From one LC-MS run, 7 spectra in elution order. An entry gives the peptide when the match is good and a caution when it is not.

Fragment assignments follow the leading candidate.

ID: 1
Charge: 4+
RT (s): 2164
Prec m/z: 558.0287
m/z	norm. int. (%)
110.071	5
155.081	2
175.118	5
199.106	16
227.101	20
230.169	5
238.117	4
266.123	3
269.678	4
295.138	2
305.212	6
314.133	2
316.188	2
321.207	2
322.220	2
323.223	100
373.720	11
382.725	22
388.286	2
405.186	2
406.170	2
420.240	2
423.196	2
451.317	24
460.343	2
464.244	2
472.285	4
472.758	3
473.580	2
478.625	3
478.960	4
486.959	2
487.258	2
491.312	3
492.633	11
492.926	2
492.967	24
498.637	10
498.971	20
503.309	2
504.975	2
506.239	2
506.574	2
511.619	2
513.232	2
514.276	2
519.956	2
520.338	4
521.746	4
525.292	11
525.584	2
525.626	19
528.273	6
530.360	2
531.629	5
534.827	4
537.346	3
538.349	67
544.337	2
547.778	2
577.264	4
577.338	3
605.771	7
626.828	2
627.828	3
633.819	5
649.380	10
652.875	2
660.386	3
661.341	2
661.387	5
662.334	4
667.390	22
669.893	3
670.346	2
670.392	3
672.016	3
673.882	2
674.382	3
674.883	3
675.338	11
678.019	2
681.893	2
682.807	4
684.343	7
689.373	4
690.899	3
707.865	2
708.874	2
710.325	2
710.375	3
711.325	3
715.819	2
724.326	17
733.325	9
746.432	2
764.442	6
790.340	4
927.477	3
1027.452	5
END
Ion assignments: {"451.317": "y1", "538.349": "y2", "269.678": "y2^2+", "667.390": "y3", "764.442": "y4", "382.725": "y4^2+", "491.312": "b2", "513.232": "b6^2+", "577.264": "b7^2+", "605.771": "b8^2+", "682.807": "b10^2+", "733.325": "b11^2+", "520.338": "y2-18", "649.380": "y3-18", "746.432": "y4-18", "373.720": "y4-18^2+", "689.373": "b4-98", "927.477": "b6-98", "464.244": "b6-98^2+", "528.273": "b7-98^2+", "633.819": "b10-98^2+", "684.343": "b11-98^2+", "724.326": "b11-18^2+", "314.133": "PES internal", "110.071": "Imm-H", "305.212": "whole tag"}
Suggested sequence: (tmtpro)-VSS(ph)ETHQGPGTPESK(tmtpro)
Confidence: 0.50
Alternatives: (tmtpro)-VSSET(ph)HQGPGTPESK(tmtpro), probability 0.40
Measured neutral mass: 2228.086 Da

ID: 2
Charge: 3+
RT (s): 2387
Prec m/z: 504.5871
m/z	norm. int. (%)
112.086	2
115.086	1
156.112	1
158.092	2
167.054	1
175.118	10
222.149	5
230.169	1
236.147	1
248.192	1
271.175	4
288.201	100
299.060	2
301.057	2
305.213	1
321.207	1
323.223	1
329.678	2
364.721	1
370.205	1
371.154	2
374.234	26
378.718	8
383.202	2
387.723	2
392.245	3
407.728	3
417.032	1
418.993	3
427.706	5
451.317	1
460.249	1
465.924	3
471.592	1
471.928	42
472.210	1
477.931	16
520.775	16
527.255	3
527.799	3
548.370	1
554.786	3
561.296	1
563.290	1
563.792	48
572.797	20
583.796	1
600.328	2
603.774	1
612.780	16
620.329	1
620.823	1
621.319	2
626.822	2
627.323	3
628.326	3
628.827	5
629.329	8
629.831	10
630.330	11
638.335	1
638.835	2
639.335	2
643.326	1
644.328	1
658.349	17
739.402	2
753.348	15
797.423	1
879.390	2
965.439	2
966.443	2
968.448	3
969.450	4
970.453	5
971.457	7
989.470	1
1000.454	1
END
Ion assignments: {"175.118": "y1", "288.201": "y2", "460.249": "y4", "561.296": "y5", "658.349": "y6", "329.678": "y6^2+", "407.728": "y7^2+", "520.775": "y9^2+", "472.210": "b1", "427.706": "b4^2+", "612.780": "b8^2+", "158.092": "y1-17", "271.175": "y2-17", "797.423": "y7-17", "600.328": "b3-98", "378.718": "b4-98^2+", "563.792": "b8-98^2+", "603.774": "b8-18^2+", "620.329": "b9-98^2+", "471.928": "precursor-98^3+", "371.154": "PTGD internal", "383.202": "PER internal", "112.086": "Imm-R-17", "305.213": "whole tag"}
Suggested sequence: (tmtpro)-S(ph)PERPTGDLR
Confidence: 0.99
Alternatives: -
Molecular formula: C54[13C]7H104N17[15N]2O23P
Explained intensity: 58%
Bonds covered: 7 of 9
Measured neutral mass: 1510.739 Da

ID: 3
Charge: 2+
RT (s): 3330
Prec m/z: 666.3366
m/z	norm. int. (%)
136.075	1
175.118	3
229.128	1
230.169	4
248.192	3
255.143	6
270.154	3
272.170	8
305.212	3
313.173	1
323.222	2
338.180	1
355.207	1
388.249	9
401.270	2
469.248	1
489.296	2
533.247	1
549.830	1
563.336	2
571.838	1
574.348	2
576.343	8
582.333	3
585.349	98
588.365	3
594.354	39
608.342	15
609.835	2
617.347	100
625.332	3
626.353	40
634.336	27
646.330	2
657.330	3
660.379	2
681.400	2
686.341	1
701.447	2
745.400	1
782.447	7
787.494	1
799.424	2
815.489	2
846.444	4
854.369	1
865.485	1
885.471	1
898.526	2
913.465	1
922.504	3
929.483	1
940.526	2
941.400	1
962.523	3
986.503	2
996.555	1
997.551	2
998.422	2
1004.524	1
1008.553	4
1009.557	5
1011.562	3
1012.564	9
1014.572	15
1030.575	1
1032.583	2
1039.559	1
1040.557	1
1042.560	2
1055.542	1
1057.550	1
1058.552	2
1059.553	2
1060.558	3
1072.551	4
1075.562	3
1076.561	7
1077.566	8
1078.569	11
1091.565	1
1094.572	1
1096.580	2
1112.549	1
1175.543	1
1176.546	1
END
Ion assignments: {"175.118": "y1", "272.170": "y2", "533.247": "y4", "646.330": "y5", "745.400": "y6", "846.444": "y7", "686.341": "b3", "799.424": "b4", "913.465": "b5", "255.143": "y2-17", "355.207": "y3-64", "469.248": "y4-64", "582.333": "y5-64", "681.400": "y6-64", "782.447": "y7-64", "489.296": "b2-98", "588.365": "b3-98", "701.447": "b4-98", "815.489": "b5-98", "962.523": "b6-98", "885.471": "a5", "617.347": "precursor-98^2+", "634.336": "precursor-64^2+", "657.330": "precursor-18^2+", "305.212": "whole tag"}
Suggested sequence: (tmtpro)-T(ph)TVINM(ox)PR
Confidence: 0.95
Alternatives: -
Molecular formula: C47[13C]7H96N13[15N]2O19PS
Explained intensity: 35%
Bonds covered: 7 of 7
Measured neutral mass: 1330.659 Da

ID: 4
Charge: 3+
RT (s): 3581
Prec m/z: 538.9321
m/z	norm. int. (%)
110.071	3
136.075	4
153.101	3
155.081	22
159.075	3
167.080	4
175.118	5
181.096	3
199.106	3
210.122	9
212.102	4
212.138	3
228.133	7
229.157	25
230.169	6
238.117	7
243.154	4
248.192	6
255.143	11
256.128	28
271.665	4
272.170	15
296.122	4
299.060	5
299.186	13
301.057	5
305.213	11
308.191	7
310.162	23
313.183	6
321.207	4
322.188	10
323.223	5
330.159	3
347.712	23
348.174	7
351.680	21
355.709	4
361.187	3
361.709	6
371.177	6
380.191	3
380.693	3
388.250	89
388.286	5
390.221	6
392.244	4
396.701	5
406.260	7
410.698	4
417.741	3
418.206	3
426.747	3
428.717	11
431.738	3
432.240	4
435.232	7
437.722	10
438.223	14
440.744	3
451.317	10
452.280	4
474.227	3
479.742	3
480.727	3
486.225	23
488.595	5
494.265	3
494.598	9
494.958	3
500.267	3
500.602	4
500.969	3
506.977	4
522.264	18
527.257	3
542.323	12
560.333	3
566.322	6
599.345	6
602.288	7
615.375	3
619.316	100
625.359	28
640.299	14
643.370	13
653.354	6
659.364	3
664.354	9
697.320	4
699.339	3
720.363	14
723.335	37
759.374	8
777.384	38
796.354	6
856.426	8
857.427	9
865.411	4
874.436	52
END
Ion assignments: {"175.118": "y1", "272.170": "y2", "435.232": "y3", "522.264": "y4", "619.316": "y5", "310.162": "y5^2+", "720.363": "y6", "777.384": "y7", "874.436": "y8", "437.722": "y8^2+", "486.225": "b1", "640.299": "b3", "255.143": "y2-17", "418.206": "y3-17", "602.288": "y5-17", "351.680": "y6-18^2+", "759.374": "y7-18", "380.191": "y7-18^2+", "856.426": "y8-18", "428.717": "y8-18^2+", "542.323": "b3-98", "643.370": "b4-98", "723.335": "b4-18", "155.081": "PG internal", "159.075": "GT internal", "181.096": "TP-18 internal", "199.106": "TP internal", "238.117": "PGT-18 internal", "256.128": "PGT internal", "136.075": "Imm-Y", "305.213": "whole tag"}
Suggested sequence: (tmtpro)-T(ph)PGTPGTPSYPR
Confidence: 0.99
Alternatives: -
Molecular formula: C62[13C]7H109N16[15N]2O24P
Explained intensity: 52%
Bonds covered: 10 of 11
Measured neutral mass: 1613.774 Da

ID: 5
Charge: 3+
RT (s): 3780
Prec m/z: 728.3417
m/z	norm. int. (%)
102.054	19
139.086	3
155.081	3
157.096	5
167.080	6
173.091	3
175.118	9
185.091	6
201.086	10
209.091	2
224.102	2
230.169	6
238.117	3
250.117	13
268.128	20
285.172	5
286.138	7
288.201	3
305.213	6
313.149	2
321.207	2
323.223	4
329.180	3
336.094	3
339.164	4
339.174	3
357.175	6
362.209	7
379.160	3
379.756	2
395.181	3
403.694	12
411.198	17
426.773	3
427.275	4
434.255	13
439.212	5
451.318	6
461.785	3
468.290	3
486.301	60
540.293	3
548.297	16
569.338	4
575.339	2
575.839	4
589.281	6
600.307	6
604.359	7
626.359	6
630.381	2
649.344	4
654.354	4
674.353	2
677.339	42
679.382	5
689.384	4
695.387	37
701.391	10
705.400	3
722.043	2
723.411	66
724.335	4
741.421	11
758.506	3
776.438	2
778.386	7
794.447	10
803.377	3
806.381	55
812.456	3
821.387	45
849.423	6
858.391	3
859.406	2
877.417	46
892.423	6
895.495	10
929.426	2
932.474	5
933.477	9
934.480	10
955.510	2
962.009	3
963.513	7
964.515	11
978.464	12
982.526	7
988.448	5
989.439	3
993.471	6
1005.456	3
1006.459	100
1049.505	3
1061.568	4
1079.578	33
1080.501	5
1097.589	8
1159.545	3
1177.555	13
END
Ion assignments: {"175.118": "y1", "288.201": "y2", "486.301": "y4", "724.335": "y6", "821.387": "y7", "411.198": "y7^2+", "892.423": "y8", "993.471": "y9", "1080.501": "y10", "1177.555": "y11", "589.281": "y11^2+", "434.255": "b1", "548.297": "b2", "677.339": "b3", "806.381": "b4", "877.417": "b5", "1006.459": "b6", "468.290": "y4-18", "569.338": "y5-98", "285.172": "y5-98^2+", "626.359": "y6-98", "723.411": "y7-98", "803.377": "y7-18", "362.209": "y7-98^2+", "794.447": "y8-98", "895.495": "y9-98", "982.526": "y10-98", "1079.578": "y11-98", "1159.545": "y11-18", "540.293": "y11-98^2+", "859.406": "b5-18", "988.448": "b6-18", "989.439": "b6-17", "649.344": "a3", "778.386": "a4", "849.423": "a5", "978.464": "a6", "155.081": "PG internal", "157.096": "PS-28 internal", "167.080": "PS-18 internal", "173.091": "TA internal", "185.091": "PS internal", "201.086": "EA internal", "268.128": "PST-18 internal", "286.138": "PST internal", "336.094": "PGT(ph) internal", "357.175": "PSTA internal", "102.054": "Imm-E", "305.213": "whole tag"}
Suggested sequence: (tmtpro)-ENEEAEPSTAPGT(ph)PTLR
Confidence: 0.99
Alternatives: -
Molecular formula: C82[13C]7H145N22[15N]2O37P
Explained intensity: 74%
Bonds covered: 14 of 16
Measured neutral mass: 2182.003 Da

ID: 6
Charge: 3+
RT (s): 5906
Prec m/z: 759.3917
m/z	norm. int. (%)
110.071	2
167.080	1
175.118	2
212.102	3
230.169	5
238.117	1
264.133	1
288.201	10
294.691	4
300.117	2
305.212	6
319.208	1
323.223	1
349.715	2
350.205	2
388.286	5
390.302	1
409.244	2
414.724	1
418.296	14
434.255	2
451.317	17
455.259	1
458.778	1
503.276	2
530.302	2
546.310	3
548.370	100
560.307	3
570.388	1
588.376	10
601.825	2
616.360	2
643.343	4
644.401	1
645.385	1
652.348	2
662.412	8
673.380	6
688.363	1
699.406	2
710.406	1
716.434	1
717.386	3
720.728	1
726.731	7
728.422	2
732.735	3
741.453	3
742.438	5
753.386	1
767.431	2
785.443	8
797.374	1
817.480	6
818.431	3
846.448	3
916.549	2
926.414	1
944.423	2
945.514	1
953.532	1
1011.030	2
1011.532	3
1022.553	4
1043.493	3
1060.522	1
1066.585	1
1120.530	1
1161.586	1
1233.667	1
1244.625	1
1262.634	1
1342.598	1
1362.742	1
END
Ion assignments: {"451.317": "y1", "588.376": "y2", "294.691": "y2^2+", "716.434": "y3", "817.480": "y4", "409.244": "y4^2+", "916.549": "y5", "458.778": "y5^2+", "1233.667": "y8", "434.255": "b1", "944.423": "b5", "1043.493": "b6", "699.406": "y3-17", "350.205": "y3-17^2+", "503.276": "b2-98", "616.360": "b3-98", "797.374": "b4-18", "846.448": "b5-98", "926.414": "b5-18", "945.514": "b6-98", "1161.586": "b8-98", "1262.634": "b9-98", "1342.598": "b9-18", "726.731": "precursor-98^3+", "753.386": "precursor-18^3+", "110.071": "Imm-H", "305.212": "whole tag"}
Suggested sequence: (tmtpro)-ES(ph)LTEVSETVTQHK(tmtpro)
Confidence: 0.98
Alternatives: -
Molecular formula: C82[13C]14H161N20[15N]4O36P
Explained intensity: 27%
Bonds covered: 8 of 13
Measured neutral mass: 2275.153 Da

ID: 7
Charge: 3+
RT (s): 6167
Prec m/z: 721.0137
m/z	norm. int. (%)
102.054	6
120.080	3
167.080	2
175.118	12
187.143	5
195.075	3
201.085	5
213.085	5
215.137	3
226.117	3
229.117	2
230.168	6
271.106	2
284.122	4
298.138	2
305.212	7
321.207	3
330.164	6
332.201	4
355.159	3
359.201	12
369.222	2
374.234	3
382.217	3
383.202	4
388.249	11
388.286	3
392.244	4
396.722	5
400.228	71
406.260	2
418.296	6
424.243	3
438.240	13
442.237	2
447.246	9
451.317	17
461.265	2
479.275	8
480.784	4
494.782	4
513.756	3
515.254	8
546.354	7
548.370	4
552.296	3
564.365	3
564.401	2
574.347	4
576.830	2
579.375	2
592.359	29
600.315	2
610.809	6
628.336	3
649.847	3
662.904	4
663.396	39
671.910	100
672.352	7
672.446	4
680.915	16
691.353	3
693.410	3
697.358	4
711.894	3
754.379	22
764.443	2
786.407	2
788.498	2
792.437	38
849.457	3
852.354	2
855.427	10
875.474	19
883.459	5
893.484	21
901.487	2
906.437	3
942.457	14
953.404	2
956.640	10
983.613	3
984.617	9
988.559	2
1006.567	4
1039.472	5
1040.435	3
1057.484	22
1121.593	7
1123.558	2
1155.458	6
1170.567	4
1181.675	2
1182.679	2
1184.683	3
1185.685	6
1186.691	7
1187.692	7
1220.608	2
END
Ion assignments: {"175.118": "y1", "400.228": "y3", "515.254": "y4", "628.336": "y5", "852.354": "y7", "953.404": "y8", "1040.435": "y9", "1155.458": "y10", "392.244": "b1", "479.275": "b2", "592.359": "b3", "663.396": "b4", "792.437": "b5", "893.484": "b6", "1006.567": "b7", "1121.593": "b8", "382.217": "y3-18", "383.202": "y3-17", "697.358": "y6-98", "754.379": "y7-98", "855.427": "y8-98", "942.457": "y9-98", "1057.484": "y10-98", "1170.567": "y11-98", "461.265": "b2-18", "574.347": "b3-18", "875.474": "b6-18", "988.559": "b7-18", "564.365": "a3", "764.443": "a5", "187.143": "TL-28 internal", "201.085": "AE internal", "213.085": "DP internal", "215.137": "TL internal", "226.117": "PQ internal", "229.117": "LD internal", "330.164": "TLD internal", "102.054": "Imm-E", "305.212": "whole tag"}
Suggested sequence: (tmtpro)-SSLAETLDSTGS(ph)LDPQR
Confidence: 0.98
Alternatives: -
Molecular formula: C80[13C]7H147N22[15N]2O37P
Explained intensity: 52%
Bonds covered: 14 of 16
Measured neutral mass: 2160.019 Da

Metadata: For digestion, trypsin was used. The fragmentation method was HCD.